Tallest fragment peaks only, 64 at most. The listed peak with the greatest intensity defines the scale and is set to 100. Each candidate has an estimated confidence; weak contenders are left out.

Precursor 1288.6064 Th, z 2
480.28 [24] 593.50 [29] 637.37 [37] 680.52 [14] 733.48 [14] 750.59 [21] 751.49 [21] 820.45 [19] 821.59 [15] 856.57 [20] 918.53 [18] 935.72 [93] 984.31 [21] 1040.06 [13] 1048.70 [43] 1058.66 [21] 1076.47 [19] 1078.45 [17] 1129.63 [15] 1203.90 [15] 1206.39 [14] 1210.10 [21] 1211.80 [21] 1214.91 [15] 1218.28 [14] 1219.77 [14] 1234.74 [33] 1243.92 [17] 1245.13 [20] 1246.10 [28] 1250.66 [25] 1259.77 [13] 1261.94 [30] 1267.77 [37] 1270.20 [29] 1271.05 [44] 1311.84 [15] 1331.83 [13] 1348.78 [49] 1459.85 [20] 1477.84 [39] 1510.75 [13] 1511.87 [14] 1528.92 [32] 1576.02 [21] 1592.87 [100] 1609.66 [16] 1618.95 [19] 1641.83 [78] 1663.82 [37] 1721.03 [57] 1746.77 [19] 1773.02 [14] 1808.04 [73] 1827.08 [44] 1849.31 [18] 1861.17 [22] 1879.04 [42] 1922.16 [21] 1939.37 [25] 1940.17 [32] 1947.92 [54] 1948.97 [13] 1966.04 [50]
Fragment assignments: none
Sequences that fit: no peptide assigned

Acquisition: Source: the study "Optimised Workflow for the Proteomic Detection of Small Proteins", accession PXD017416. Species of origin: Bacillus subtilis subsp. subtilis str. 168. The sample: strain: 168 trp+; material: cells (intracellular proteins); extract: Lys-C digest; method: LTQ Orbitrap Elite, CID. The peptide ions were fragmented by CID. Fragment tolerance: 0.5 m/z.